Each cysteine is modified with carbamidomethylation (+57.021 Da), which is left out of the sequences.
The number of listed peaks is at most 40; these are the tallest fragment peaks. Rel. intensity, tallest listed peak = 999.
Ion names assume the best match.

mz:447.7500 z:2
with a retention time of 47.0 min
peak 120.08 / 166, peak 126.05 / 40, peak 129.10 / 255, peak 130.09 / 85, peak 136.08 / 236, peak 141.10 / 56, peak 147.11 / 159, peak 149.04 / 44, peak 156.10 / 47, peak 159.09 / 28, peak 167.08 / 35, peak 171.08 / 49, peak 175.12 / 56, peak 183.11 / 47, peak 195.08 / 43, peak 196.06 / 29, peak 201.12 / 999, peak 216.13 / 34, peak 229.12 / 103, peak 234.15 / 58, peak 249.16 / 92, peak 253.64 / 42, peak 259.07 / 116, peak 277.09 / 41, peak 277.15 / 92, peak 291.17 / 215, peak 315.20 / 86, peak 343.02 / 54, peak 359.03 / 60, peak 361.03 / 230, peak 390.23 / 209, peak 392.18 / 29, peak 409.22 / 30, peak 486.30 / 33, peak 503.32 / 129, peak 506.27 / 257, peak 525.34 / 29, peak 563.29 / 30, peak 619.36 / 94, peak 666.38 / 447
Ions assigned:
201.12  a(2)+
666.38  y(6)+
129.10  y(1)-H2O+
136.08  Imm-Y
291.17  y(3)+
390.23  y(4)+
147.11  y(1)+
503.32  y(5)+
229.12  b(2)+
249.16  IY-CO internal
277.15  IY internal
130.09  y(1)-NH3+
234.15  y(2)+
216.13  y(2)-H2O+
392.18  b(3)+
Possible sequences:
- DIYLVGSK, 99%
Modifications: none | Elemental formula: C41H67N9O13 | Theoretical neutral mass: 893.4858 Da | Bond coverage: 6 of 7 | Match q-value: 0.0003 | Stretches of unproven order: D1-I2

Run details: The sample material stems from Dicentrarchus labrax. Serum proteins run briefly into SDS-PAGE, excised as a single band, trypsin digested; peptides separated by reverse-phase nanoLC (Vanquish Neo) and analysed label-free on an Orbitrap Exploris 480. Experimental condition: material: blood serum. Protein digestion was performed with trypsin. Instrument | Orbitrap Exploris 480.